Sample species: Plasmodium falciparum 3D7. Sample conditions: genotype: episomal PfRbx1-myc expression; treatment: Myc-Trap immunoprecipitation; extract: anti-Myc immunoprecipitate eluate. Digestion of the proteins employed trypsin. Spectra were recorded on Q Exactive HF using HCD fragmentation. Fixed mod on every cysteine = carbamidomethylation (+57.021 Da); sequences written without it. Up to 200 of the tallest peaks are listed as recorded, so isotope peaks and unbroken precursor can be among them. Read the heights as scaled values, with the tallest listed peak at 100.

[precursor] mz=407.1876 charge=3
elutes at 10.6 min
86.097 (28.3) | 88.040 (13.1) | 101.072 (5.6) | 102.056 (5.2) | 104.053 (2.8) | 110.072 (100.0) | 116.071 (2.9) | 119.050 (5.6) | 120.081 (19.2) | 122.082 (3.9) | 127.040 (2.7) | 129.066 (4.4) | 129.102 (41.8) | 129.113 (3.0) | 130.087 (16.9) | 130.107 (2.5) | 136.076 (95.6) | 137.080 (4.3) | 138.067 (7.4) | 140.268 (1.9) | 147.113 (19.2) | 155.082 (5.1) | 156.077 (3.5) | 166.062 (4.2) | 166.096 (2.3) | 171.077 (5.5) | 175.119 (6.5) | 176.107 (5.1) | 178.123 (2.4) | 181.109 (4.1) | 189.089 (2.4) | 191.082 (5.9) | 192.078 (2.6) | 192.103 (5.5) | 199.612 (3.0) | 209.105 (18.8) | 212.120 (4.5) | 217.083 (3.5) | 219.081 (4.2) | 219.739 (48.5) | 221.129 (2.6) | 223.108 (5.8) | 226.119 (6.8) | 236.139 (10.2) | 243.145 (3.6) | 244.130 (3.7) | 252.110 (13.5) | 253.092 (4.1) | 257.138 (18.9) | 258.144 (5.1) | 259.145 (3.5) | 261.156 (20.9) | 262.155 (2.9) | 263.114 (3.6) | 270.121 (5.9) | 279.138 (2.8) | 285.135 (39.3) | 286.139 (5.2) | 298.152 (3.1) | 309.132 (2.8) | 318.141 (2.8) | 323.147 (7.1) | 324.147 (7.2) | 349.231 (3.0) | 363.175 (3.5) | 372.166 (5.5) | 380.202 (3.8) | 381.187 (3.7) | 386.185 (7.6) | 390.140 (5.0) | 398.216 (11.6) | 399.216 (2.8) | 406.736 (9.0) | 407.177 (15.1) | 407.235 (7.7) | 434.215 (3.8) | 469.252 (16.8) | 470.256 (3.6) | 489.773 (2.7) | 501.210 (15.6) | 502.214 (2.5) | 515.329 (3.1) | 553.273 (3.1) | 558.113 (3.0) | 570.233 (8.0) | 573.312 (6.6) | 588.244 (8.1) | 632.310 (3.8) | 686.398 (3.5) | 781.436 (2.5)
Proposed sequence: HFTDSYAHNK
Estimated confidence: 0.99
Precursor mass error: -0.7 ppm | Intensity explained: 64% | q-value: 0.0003 | Stretches of unproven order: H1-F2
Assignments:
88.040: immonium D
110.072: immonium H
120.081: immonium F
129.102: y1-H2O
130.087: y1-NH3
130.107: y1-H2O 13C
136.076: immonium Y
137.080: immonium Y 13C
147.113: y1
181.109: internal AH-CO
189.089: internal TD-CO
199.612: y3++
209.105: internal AH
217.083: internal TD
243.145: y2-H2O
244.130: y2-NH3
252.110: internal HN
257.138: a2
258.144: a2 13C
261.156: y2
285.135: b2
286.139: b2 13C
323.147: internal AHN
372.166: internal YAH
380.202: y3-H2O
381.187: y3-NH3
386.185: b3
398.216: y3
399.216: y3 13C
469.252: y4
470.256: y4 13C
501.210: b4
502.214: b4 13C
570.233: b5-H2O
588.244: b5
632.310: y5